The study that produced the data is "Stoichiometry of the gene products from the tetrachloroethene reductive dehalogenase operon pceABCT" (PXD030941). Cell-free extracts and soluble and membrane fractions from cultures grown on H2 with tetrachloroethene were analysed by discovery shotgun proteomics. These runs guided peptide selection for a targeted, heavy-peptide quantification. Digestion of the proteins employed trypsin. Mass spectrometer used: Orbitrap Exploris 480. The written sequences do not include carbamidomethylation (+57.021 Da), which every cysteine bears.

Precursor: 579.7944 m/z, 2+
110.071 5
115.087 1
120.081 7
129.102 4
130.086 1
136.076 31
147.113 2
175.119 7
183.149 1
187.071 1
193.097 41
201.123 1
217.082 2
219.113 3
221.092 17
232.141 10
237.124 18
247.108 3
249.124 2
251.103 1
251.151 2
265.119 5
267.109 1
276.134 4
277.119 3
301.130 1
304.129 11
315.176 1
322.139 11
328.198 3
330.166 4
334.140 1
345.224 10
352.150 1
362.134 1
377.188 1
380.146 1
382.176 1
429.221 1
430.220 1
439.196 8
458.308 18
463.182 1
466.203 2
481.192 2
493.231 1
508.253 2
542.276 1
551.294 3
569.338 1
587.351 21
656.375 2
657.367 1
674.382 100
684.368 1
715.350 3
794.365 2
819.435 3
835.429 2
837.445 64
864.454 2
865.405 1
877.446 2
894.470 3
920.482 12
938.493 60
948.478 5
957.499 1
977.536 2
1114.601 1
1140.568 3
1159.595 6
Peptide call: GYTYSEIIGR
Confidence: 99%
Theoretical neutral mass: 1157.5717 Da
Precursor mass error: +2.2 ppm
Explained intensity: 82%
Bond coverage: 8 of 9
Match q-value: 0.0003
Residues the ladder does not order: G1-Y2
Peak labels:
immonium Y 136.08
y1 175.12
a2 193.10
int. SE 217.08
b2 221.09
y2 232.14
int. YT-CO 237.12
int. YT-H2O 247.11
int. YS 251.10
int. YT 265.12
b3-H2O 304.13
b3 322.14
y3-NH3 328.20
int. SEI 330.17
int. TYS-H2O 334.14
y3 345.22
int. TYS 352.15
int. YSE-H2O 362.13
int. YSE 380.15
y4 458.31
int. TYSE 481.19
int. YSEI 493.23
y9-H2O^2 542.28
y5-H2O 569.34
y5 587.35
y6-H2O 656.38
y6 674.38
y7-H2O 819.44
y7 837.45
y8-H2O 920.48
y8 938.49